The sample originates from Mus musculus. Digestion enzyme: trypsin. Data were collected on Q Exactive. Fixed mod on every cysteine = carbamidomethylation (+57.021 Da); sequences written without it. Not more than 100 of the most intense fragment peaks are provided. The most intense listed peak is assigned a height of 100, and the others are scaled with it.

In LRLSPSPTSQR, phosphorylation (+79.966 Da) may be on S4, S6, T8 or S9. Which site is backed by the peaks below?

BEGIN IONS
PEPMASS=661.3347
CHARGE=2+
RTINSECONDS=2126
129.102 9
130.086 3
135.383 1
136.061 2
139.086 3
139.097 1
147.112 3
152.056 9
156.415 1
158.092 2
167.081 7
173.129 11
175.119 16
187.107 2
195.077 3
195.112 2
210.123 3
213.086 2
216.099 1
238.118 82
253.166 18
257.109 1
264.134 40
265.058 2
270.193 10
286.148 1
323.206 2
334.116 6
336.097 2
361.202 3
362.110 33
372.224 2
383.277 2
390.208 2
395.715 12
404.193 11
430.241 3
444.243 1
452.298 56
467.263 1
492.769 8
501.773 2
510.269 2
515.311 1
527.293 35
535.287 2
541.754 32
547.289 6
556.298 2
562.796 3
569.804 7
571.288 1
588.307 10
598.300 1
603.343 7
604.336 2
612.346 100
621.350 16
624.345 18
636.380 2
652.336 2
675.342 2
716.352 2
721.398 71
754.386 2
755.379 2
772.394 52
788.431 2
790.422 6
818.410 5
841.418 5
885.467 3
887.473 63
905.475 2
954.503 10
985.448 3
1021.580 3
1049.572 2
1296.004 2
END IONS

The site turns out to be S4: LRLS[Phospho]PSPTSQR. S4, not S6, is consistent with y6 at 675.342 and y7 at 772.394. On the basis of y5 at 588.307, y6 at 675.342 and y7 at 772.394, the site that fits is S4, not T8. S4 accounts for y5 at 588.307, y6 at 675.342 and y7 at 772.394, which S9 cannot do.

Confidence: 99%
Annotated peaks:
ion	m/z
y1-NH3	158.092
y1	175.119
b2-NH3	253.166
b2	270.193
y2-NH3	286.148
b3	383.277
y3	390.208
b4-H3PO4	452.298
y5-NH3	571.288
y5	588.307
prec-H3PO4 2+	612.346
b6-H3PO4	636.380
prec-H2O 2+	652.336
y6	675.342
b6-H2O	716.352
y7-H2O	754.386
y7	772.394
y8-H3PO4	841.418
y9-H3PO4	954.503
b10-H3PO4	1049.572